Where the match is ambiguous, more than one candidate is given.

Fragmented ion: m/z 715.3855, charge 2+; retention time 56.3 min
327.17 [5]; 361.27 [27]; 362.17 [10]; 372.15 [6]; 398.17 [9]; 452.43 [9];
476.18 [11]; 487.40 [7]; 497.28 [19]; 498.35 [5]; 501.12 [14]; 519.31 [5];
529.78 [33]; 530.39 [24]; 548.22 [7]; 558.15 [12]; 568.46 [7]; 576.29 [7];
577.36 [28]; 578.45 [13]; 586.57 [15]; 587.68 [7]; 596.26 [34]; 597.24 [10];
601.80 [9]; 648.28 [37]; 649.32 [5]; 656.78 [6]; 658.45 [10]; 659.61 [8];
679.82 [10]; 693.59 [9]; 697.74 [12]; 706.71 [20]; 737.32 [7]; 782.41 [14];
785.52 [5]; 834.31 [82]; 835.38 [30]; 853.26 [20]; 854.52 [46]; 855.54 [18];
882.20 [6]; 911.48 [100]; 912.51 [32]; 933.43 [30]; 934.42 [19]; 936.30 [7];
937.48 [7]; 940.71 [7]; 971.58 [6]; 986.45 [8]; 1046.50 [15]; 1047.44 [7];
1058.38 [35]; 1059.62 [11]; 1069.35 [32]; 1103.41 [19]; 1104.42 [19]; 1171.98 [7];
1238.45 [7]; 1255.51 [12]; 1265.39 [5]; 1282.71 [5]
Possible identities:
1. VGAVGLVWATDWR | 0.99
Mods: none | Elemental formula: C67H100N18O17 | Calculated monoisotopic mass: 1428.7514 Da | Precursor mass error: +3.5 ppm | Explained intensity: 47% | Bond coverage: 10 of 12 | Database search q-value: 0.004 | Protein: Cytochrome b-c1 complex subunit 10 (Uqcr11, Q9CPX8) | Residues: 27-39 | Protein's organism: Mus musculus | Measured neutral mass: 1428.756 Da | Cleavage: one end was not made by the enzyme
Ions assigned:
327.17,b4
361.27,y2
362.17,y2 M+1
476.18,y3
497.28,b6
498.35,b6 M+1
568.46,a7
577.36,y4
578.45,y4 M+1
596.26,b7
597.24,b7 M+1
601.80,y10²⁺
648.28,y5
649.32,y5 M+1
782.41,b8
834.31,y6
835.38,y6 M+1
853.26,b9
933.43,y7
934.42,y7 M+1
1046.50,y8
1047.44,y8 M+1
1069.35,b11
1103.41,y9
1255.51,b12

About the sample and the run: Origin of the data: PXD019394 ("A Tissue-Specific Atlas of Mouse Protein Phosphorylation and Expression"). The sample under study is from Mus musculus. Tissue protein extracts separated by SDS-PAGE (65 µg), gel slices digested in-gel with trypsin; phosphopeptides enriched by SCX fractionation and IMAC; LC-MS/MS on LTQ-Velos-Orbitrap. Conditions of this sample: run type: fraction series; material: testis; extract: phosphopeptides, SCX-IMAC enrichment; fraction: 6. The peptides come from proteins digested with trypsin. The spectra were recorded with CID fragmentation. Fragment tolerance: 0.5 m/z.